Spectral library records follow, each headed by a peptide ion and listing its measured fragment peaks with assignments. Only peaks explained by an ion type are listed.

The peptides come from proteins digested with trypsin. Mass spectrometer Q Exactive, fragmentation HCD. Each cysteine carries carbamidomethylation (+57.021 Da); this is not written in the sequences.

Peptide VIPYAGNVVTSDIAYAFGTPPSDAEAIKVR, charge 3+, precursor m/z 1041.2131
(233.128 0.14) = internal PY-CO
(261.123 0.10) = internal PY
(332.160 0.10) = internal PYA
(402.282 0.05) = y3
(503.227 0.05) = internal PYAGN
(543.302 0.07) = y10++
(586.403 0.05) = y5
(591.828 0.67) = y11++
(602.294 0.15) = internal PYAGNV
(786.491 0.14) = y7
(988.547 0.04) = y9
(1085.597 0.20) = y10
(1154.601 0.04) = y22++
(1182.649 1.00) = y11
(1283.699 0.08) = y12
(1289.673 0.04) = y25++
(1323.686 0.04) = y13-NH3
(1340.719 0.24) = y13
(1455.240 0.07) = y28++
(1455.742 0.14) = y28++ 13C
(1487.790 0.17) = y14
(1558.827 0.11) = y15
(1721.890 0.06) = y16
(1792.935 0.05) = y17
Posterior probability: 99%

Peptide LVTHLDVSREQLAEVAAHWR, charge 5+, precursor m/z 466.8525
(175.119 0.20) = y1
(185.165 0.37) = a2
(223.156 0.10) = internal HL-CO
(239.114 0.37) = internal TH
(249.632 0.30) = y3++
(251.150 0.12) = internal HL
(285.152 0.15) = y4++
(320.670 0.17) = y5++
(338.181 0.10) = internal VTH
(361.198 0.35) = y2
(370.202 0.13) = y6++
(498.256 0.44) = y3
(569.295 0.60) = y4
(640.331 1.00) = y5
(673.018 0.11) = y17+++
(739.398 0.28) = y6
(826.434 0.10) = y14++
(868.445 0.20) = y7
(883.952 0.21) = y15++
(939.486 0.12) = y8
Posterior probability: 99%

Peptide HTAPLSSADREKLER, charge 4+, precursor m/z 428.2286
(175.119 0.30) = y1
(239.114 0.29) = b2
(292.141 0.09) = b3-H2O
(304.162 0.07) = y2
(310.151 0.65) = b3
(407.201 0.10) = b4
(415.747 0.19) = y6++
(508.778 0.23) = y8++
(520.288 0.12) = b5
(552.295 0.53) = y9++
(586.804 0.09) = y10-H2O++
(587.300 0.13) = y10-NH3++
(595.811 1.00) = y10++
(652.355 0.09) = y11++
Posterior probability: 99%